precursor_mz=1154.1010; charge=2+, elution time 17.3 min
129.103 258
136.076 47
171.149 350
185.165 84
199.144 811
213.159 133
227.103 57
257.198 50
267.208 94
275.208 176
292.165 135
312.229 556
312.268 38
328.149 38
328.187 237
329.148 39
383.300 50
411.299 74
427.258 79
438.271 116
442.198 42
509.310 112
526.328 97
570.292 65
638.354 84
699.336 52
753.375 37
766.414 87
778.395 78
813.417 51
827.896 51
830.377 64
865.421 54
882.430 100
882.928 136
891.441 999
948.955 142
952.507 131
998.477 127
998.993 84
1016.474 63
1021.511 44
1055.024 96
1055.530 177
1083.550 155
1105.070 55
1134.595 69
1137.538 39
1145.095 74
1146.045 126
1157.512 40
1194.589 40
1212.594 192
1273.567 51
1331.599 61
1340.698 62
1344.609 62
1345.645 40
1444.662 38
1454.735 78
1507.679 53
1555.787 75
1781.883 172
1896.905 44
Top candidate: VVIVDPETNKEMSVQEAYKK [very strong]
Theoretical neutral mass: 2306.1828 Da
Explained intensity: 83%
Cleavages seen: 15 of 19
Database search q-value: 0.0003
Source protein: Desmoplakin (Dsp, E9Q557)
Protein positions: 2478-2497
Organism: Mus musculus
Residues whose order the peaks leave open: P6-E7, S13-V14
Peaks accounted for:
129.103: y1-18
136.076: Imm-Y
171.149: a2
185.165: int VI-28
199.144: b2
213.159: int VI
227.103: int PE
257.198: y2-18
275.208: y2
292.165: int YK
312.229: b3
328.149: int PET
328.187: int IVD
329.148: int QEA
383.300: a4
411.299: b4
427.258: int VIVD
438.271: y3
509.310: y4
526.328: b5
570.292: int PETNK
638.354: y5
699.336: int PETNKE
766.414: y6
778.395: y13^2
882.430: y15-18^2
882.928: y15-17^2
891.441: y15^2
948.955: y16^2
952.507: y8
1055.024: y18^2
1055.530: y18^2 M+1
1083.550: y9
1145.095: parent-18^2
1194.589: y10-18
1212.594: y10
1340.698: y11
1454.735: y12
1555.787: y13
1781.883: y15
1896.905: y16

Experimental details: Sample from Mus musculus. Recorded for this sample: strain: mouse embryonic stem cells; material: cells; extract: IgG pull-down (TAP tag). The digestion used trypsin. Spectrometer: Q Exactive.